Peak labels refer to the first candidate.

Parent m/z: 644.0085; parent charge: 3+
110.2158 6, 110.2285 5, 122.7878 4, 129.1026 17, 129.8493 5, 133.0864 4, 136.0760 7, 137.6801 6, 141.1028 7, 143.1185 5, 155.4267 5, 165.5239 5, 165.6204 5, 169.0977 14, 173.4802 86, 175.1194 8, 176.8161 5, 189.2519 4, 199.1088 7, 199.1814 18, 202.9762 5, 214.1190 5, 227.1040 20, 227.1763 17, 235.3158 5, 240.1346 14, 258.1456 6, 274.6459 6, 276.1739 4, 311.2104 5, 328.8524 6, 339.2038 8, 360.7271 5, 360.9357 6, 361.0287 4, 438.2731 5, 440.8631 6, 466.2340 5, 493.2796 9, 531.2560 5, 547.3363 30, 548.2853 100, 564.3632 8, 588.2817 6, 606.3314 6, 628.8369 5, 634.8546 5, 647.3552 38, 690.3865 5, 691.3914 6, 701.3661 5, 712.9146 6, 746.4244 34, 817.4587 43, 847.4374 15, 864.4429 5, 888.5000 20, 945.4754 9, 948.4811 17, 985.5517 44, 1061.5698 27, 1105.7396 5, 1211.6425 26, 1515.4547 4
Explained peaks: 136.0760 [immonium Y], 141.1028 [int PA-CO], 169.0977 [int PA], 175.1194 [y1], 199.1088 [int PE-CO], 214.1190 [b3], 227.1040 [int PE], 240.1346 [int PAA], 258.1456 [int GVT], 274.6459 [y4++], 339.2038 [int GALP], 438.2731 [int PAAVV], 466.2340 [int PEPAA], 493.2796 [y9++], 531.2560 [y4-NH3], 548.2853 [y4], 588.2817 [b7-H2O], 606.3314 [y11++], 647.3552 [y5], 701.3661 [b8-H2O], 746.4244 [y6], 817.4587 [y7], 888.5000 [y8], 945.4754 [b10], 985.5517 [y9], 1211.6425 [y11]
Peptide call: GGVTYGALPEPAAVVPFER (prob. 99%)
Modifications: none
Chemical formula: C89H136N22O26
Precursor error: +2.1 ppm
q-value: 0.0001
Source protein: Indolepyruvate oxidoreductase subunit IorA (DVU_1951, Q72AP1)
Location: 181-199
Measured neutral mass: 1929.004 Da

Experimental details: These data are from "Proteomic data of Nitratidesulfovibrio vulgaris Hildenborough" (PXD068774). This one is from Nitratidesulfovibrio vulgaris str. Hildenborough. Conditions of this sample: strain: Hildenborough DSM 644; material: whole cell pellet; treatment: no sulfamethoxazole; dose: 0 µM; medium: hydrogen, acetate, sulfate; time: day 31, late stationary phase; extract: tryptic digest of crude extract. Protein cleavage by trypsin. Peptides were fragmented with HCD and the spectra were recorded on Orbitrap Fusion.